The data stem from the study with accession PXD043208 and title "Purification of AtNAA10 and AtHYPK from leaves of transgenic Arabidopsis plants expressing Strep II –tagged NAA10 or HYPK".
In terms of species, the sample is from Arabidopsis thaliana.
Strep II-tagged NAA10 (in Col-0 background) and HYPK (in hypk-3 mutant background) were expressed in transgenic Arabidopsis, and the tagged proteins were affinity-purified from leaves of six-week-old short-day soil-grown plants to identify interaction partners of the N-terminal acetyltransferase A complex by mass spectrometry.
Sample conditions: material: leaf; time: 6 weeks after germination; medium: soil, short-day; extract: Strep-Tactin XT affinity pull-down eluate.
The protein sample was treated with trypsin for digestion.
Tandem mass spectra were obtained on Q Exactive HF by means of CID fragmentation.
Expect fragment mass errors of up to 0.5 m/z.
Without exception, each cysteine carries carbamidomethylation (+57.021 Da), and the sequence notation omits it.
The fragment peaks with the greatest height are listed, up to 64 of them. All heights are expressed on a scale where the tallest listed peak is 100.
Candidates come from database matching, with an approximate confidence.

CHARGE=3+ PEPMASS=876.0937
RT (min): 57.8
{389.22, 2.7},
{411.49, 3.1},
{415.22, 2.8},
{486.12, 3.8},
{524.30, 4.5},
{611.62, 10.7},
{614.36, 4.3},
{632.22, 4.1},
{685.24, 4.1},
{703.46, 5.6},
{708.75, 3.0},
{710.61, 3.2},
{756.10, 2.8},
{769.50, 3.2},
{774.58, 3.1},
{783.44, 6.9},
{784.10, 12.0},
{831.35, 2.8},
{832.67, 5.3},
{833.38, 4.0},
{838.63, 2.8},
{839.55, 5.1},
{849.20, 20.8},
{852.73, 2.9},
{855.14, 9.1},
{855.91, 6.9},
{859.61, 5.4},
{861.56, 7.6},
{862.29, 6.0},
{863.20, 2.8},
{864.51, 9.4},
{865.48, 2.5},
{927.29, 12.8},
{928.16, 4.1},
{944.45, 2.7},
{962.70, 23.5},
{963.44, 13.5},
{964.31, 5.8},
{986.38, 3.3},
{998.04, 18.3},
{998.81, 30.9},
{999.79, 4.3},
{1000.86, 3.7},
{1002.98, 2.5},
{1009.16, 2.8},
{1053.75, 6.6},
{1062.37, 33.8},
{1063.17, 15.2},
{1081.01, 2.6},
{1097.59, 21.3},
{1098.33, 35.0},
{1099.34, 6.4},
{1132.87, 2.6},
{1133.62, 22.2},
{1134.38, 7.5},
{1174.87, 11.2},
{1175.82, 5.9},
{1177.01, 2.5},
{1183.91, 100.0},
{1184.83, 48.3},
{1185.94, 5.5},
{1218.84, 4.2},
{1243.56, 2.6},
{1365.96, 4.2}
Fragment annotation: 524.30 -> y4, 611.62 -> y5 +S, 710.61 -> y6 +V, 861.56 -> y14^2, 927.29 -> y15^2 +M, 962.70 -> y16^2 +A, 998.04 -> y17^2 +A, 1062.37 -> y18^2 +Q, 1097.59 -> y19^2 +A, 1183.91 -> y21^2 +TA, 632.22 -> b6, 703.46 -> b7 +A, 774.58 -> b8 +A, 1174.87 -> y21-H2O^2, 415.22 -> b4-H2O, 614.36 -> b6-H2O, 685.24 -> b7-H2O, 1243.56 -> b12-H2O
Leading candidate: LM(ox)TAAQAAMEQVYEAEYVSLHVR
Conf.: 0.99
Not ruled out: n/a
Modifications: oxidation on M2
Intensity explained: 43%
Cleavages seen: 10 of 22
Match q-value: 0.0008
Order not shown by the fragments: L1-M2, T3-A4, E10-Y17, L20-R23